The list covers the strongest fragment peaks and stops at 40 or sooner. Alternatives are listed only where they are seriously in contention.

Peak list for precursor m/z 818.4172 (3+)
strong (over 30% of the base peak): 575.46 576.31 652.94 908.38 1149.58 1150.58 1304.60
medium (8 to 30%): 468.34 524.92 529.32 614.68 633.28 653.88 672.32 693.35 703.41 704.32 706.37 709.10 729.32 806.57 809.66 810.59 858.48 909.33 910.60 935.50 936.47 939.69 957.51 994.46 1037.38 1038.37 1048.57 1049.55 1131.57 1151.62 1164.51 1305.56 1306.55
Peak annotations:
576.31 y4
633.28 y5 +G
704.32 y6 +A
908.38 y8 +GM(ox)
1037.38 y9 +E
1304.60 y12 +PGI
652.94 y12++
703.41 y13++ +T
693.35 b5
806.57 b6 +L
935.50 b7 +E
468.34 b7++
1048.57 b8 +L
524.92 b8++
1149.58 b9 +T
709.10 b12++ +PGI
939.69 b17++
575.46 b9++ or y10++
909.33 y8 M+1
936.47 b7 M+1
1038.37 y9 M+1
1049.55 b8 M+1
1305.56 y12 M+1
What it could be:
1) (tmt)-AYGATLELTPGIEGM(ox)AGC(cam)IQR (0.99)
Mods: a TMT 6/10/11-plex tag on the N-terminus, oxidation on M15 and carbamidomethylation on C18 | Chemical formula: C102[13C]4H174N27[15N]O34S2 | Monoisotopic mass: 2452.2293 Da | Precursor mass error: +0.2 ppm | Bonds covered: 10 of 20 | Organism: Synechococcus elongatus | Residues the ladder does not order: A1-T5, P10-I12, G14-M15, C18-R21

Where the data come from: The sample was obtained from Synechococcus elongatus PCC 7942 = FACHB-805. Sample conditions: strain: PCC 7942; time: dawn; extract: soluble supernatant fraction. The protein sample was treated with trypsin for digestion. The measurements used Orbitrap Fusion Lumos as the mass spectrometer and CID for fragmentation. Fragment tolerance: 0.5 m/z.